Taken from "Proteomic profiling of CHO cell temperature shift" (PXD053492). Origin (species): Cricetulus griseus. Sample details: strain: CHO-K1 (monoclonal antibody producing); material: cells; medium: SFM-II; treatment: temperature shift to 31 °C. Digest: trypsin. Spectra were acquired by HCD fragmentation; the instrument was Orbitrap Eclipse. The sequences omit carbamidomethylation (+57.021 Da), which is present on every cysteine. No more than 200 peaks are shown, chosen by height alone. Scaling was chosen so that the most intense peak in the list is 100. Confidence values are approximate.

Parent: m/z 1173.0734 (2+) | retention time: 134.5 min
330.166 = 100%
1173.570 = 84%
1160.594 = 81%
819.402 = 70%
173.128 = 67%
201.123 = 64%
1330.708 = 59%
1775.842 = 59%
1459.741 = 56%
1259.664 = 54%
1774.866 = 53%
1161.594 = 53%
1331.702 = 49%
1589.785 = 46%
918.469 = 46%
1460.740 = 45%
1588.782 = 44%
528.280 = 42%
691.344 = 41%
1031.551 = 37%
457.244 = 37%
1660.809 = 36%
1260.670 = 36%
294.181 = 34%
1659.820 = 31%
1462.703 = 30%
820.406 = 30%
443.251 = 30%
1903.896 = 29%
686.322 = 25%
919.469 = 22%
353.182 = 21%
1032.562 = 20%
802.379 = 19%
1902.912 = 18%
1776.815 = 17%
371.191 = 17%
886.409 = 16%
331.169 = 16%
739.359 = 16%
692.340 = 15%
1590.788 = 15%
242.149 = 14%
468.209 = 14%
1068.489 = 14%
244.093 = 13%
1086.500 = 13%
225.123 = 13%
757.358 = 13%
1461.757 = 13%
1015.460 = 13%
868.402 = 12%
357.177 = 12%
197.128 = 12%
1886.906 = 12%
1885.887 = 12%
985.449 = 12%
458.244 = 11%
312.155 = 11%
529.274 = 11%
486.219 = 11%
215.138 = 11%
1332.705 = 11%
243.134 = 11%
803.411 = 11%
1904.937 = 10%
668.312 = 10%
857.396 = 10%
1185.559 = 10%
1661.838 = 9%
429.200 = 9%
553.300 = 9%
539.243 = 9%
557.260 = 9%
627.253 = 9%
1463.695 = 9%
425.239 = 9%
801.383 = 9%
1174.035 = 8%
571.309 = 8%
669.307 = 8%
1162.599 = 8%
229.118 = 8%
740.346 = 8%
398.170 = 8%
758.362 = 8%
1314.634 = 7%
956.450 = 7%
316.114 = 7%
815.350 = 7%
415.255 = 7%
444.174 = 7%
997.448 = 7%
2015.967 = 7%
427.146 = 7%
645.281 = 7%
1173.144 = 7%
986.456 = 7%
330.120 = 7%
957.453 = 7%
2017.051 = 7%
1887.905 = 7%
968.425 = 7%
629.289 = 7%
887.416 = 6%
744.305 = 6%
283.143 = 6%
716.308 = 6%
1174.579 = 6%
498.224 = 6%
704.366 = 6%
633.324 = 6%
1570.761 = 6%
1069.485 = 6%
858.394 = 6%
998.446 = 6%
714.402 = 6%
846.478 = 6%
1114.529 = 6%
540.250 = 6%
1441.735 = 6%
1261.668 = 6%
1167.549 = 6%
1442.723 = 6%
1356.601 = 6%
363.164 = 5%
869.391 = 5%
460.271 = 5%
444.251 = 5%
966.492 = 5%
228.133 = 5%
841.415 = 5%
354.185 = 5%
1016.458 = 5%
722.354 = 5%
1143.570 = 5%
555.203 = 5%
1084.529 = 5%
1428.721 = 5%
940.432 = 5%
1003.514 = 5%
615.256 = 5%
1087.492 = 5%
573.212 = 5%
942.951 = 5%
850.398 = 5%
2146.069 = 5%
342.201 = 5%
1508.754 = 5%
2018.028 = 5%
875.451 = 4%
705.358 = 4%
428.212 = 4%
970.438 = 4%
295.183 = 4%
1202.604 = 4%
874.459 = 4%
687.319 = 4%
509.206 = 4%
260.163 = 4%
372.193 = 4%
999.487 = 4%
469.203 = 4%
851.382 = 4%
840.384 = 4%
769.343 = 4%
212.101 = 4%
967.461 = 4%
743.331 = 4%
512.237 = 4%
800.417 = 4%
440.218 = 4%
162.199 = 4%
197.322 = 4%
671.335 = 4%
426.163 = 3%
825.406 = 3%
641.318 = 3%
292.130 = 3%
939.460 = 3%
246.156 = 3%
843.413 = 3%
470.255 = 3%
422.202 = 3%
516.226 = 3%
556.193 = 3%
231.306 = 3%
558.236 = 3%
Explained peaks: 173.128 (a(2)), 201.123 (b(2)), 215.138 (int. EL-CO), 225.123 (int. EL-H2O), 228.133 (int. VQ), 229.118 (int. VE), 242.149 (int. LQ), 243.134 (int. EL), 244.093 (int. QD), 292.130 (int. QY), 294.181 (y(2)), 295.183 (y(2) 13C), 312.155 (b(3)-H2O), 316.114 (int. DAE), 330.166 (b(3)), 331.169 (b(3) 13C), 342.201 (int. VEL), 353.182 (int. ELQ-H2O), 354.185 (int. ELQ-H2O 13C), 357.177 (int. LQD), 363.164 (int. QYA), 371.191 (int. ELQ), 372.193 (int. ELQ 13C), 398.170 (int. YAY), 415.255 (a(4)), 425.239 (b(4)-H2O), 428.212 (int. LQDA), 429.200 (int. EEAV), 440.218 (y(3)-NH3), 443.251 (b(4)), 444.174 (int. QDAE), 444.251 (b(4) 13C), 457.244 (y(3)), 458.244 (y(3) 13C), 486.219 (int. ELQD), 528.280 (y(4)), 553.300 (b(5)-H2O), 571.309 (b(5)), 668.312 (b(6)-H2O), 669.307 (b(6)-NH3), 691.344 (y(5)), 739.359 (b(7)-H2O), 740.346 (b(7)-NH3), 757.358 (b(7)), 758.362 (b(7) 13C), 802.379 (y(6)-NH3), 819.402 (y(6)), 820.406 (y(6) 13C), 868.402 (b(8)-H2O), 869.391 (b(8)-NH3), 886.409 (b(8)), 887.416 (b(8) 13C), 918.469 (y(7)), 919.469 (y(7) 13C), 942.951 (y(16)-H2O 2+), 997.448 (b(9)-H2O), 998.446 (b(9)-H2O 13C), 999.487 (y(17)-H2O 2+), 1015.460 (b(9)), 1016.458 (b(9) 13C), 1031.551 (y(8)), 1032.562 (y(8) 13C), 1068.489 (b(10)-H2O), 1069.485 (b(10)-H2O 13C), 1086.500 (b(10)), 1143.570 (y(9)-NH3), 1160.594 (y(9)), 1161.594 (y(9) 13C), 1162.599 (y(9) 13C2), 1167.549 (b(11)-H2O), 1185.559 (b(11)), 1259.664 (y(10)), 1260.670 (y(10) 13C), 1261.668 (y(10) 13C2), 1330.708 (y(11)), 1331.702 (y(11) 13C), 1332.705 (y(11) 13C2), 1441.735 (y(12)-H2O), 1459.741 (y(12)), 1460.740 (y(12) 13C), 1508.754 (b(14)-H2O), 1570.761 (y(13)-H2O), 1588.782 (y(13)), 1589.785 (y(13) 13C), 1590.788 (y(13) 13C2), 1659.820 (y(14)), 1774.866 (y(15)), 1885.887 (y(16)-NH3), 1886.906 (y(16)-NH3 13C), 1887.905 (y(16)-NH3 13C2), 1902.912 (y(16)), 2015.967 (y(17))
Candidate sequences:
  TVELQDAEEAVELVQYAYFK - 99%
Modifications: none
Formula: C107H161N23O36
Precursor mass error: -6.5 ppm
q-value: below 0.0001
Observed mass: 2344.132 Da
Residues whose order the peaks leave open: T1-V2, F19-K20